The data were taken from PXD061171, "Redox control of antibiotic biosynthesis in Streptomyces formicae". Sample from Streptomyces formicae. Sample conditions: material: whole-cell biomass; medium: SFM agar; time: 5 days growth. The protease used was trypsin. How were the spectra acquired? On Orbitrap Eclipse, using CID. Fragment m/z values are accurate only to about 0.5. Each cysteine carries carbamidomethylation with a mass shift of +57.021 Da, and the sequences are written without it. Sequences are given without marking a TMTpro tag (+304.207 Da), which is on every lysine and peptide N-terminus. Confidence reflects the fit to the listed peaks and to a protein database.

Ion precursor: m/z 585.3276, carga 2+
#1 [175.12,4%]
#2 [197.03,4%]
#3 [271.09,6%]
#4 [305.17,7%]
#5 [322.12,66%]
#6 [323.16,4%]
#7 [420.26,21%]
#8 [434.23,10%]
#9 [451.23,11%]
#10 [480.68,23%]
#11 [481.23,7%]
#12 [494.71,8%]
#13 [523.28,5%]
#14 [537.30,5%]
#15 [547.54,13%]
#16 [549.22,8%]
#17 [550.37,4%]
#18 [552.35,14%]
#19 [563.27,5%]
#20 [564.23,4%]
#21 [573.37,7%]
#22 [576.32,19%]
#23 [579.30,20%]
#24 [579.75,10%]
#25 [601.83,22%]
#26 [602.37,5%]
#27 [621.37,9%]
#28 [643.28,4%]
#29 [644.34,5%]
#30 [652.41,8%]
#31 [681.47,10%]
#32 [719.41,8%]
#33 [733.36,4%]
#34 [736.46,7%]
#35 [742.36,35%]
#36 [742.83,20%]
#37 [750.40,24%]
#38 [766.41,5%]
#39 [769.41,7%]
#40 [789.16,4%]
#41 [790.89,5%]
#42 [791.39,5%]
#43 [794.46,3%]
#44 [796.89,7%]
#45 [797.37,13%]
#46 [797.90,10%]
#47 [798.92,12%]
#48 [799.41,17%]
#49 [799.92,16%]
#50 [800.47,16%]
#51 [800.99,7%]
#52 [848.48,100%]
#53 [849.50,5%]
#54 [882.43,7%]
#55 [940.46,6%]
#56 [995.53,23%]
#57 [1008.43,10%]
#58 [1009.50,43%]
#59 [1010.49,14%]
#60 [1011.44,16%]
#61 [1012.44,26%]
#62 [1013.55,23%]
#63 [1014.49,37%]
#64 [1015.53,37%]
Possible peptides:
1) EITAEFR, probability 70%
2) DEGYLLR, probability 10%
Neutral mass: 1168.641 Da
Peak assignments for the first candidate:
mz,ion
175.12,y1
305.17,y2-NH3
322.12,y2
434.23,b1
451.23,y3
547.54,b2
576.32,p-H2O++
736.46,y6
848.48,b5
849.50,b5 isotope
995.53,b6